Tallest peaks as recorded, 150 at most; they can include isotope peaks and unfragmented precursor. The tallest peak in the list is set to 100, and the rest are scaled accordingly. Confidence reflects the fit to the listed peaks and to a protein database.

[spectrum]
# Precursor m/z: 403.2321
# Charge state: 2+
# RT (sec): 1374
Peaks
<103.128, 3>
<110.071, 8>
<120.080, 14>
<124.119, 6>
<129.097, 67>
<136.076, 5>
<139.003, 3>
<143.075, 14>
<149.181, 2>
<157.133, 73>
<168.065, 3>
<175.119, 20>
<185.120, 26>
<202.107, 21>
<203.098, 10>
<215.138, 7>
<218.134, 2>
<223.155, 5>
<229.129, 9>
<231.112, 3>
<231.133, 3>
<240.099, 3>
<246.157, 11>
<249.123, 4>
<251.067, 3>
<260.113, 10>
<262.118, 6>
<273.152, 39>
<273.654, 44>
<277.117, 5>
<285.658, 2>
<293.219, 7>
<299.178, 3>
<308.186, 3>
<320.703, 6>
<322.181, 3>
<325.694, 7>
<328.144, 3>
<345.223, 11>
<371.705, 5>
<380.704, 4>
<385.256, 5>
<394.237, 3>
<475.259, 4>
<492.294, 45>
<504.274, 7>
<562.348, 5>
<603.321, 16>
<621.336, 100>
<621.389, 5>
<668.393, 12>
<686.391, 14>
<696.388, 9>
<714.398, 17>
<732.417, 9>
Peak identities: y_1+ +R = 175.119, y_2+ +A = 246.157, y_3+ +V = 345.223, y_4+ +F = 492.294, y_5+ +E = 621.336, y_2-NH3+ = 229.129, y_5-H2O+ = 603.321, a_2+ = 157.133, int. EF-CO = 249.123, int. EF = 277.117, imm. F = 120.080
Top candidate: ALEFVAR, 85% or none of these, 15%
Modified residues: none; Calculated monoisotopic mass: 804.4494 Da; Matched intensity: 42%; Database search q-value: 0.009; Residues whose order the peaks leave open: A1-L2

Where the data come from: The digest was prepared with trypsin.